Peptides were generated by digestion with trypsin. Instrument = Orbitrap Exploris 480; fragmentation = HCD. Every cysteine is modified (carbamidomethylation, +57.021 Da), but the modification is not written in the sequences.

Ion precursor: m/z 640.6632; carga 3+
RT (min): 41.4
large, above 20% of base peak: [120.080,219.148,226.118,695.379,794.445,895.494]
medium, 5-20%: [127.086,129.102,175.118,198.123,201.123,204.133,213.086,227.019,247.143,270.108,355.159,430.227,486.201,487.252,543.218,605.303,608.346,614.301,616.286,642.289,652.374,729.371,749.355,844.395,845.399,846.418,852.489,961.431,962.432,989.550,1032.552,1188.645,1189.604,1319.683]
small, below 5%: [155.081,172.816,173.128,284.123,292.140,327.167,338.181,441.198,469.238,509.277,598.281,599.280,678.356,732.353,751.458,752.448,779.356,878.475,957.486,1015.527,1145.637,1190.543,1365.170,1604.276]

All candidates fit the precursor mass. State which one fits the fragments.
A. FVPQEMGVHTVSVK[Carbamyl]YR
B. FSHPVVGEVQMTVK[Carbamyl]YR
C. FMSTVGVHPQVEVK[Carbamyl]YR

A, that is, FVPQEMGVHTVSVK[Carbamyl]YR. Matched fragment ions of the b and y series: 11 for A, 4 for B and 4 for C.

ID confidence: fairly confident, 90%
Marked peaks:
y1: 175.12
y2: 338.18
y3: 509.28
y4: 608.35
y5: 695.38
y6: 794.45
y7: 895.49
y8: 1032.55
y10: 1188.65
y11: 1319.68
b2: 247.14
y5-NH3: 678.36
y7-NH3: 878.48
y8-NH3: 1015.53
a2: 219.15
int TV-CO: 173.13
int PQ-CO: 198.12
int TV: 201.12
int PQ: 226.12
int PQE: 355.16
int PQEM: 486.20
int PQEMG: 543.22
int PQEMGV: 642.29
Imm-F: 120.08